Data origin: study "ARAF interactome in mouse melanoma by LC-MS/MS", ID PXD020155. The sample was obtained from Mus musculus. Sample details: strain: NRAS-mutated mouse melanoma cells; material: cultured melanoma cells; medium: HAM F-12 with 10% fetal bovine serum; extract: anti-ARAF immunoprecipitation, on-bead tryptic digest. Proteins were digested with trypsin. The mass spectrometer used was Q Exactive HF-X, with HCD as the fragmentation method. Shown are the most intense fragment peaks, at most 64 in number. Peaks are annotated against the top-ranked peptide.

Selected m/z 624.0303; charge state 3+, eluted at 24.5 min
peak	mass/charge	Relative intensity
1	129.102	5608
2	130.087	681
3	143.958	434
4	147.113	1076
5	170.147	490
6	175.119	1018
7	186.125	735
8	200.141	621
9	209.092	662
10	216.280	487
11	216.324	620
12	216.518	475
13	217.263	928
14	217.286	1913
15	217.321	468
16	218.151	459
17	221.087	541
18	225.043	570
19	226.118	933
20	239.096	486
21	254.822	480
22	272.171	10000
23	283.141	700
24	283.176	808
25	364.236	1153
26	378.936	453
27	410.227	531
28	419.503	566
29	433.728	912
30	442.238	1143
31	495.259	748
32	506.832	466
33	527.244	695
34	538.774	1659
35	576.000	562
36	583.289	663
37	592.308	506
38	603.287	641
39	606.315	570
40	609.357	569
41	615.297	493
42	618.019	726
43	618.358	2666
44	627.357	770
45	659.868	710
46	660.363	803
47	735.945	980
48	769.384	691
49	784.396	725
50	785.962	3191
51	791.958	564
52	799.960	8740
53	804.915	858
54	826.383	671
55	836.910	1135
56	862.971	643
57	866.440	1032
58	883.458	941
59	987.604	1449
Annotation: 175.12 y1, 272.17 y2, 433.73 y8-NH3++, 442.24 y8++, 618.02 precursor-H2O+++, 618.36 precursor-NH3+++, 659.87 y13++, 769.38 y7-NH3, 799.96 b16++, 862.97 y17-NH3++, 866.44 y8-NH3, 883.46 y8, 987.60 b10
Best hit: KPVARPAPAVPTGAREPR (0.60); else another sequence or form (0.40)
Observed mass: 1869.069 Da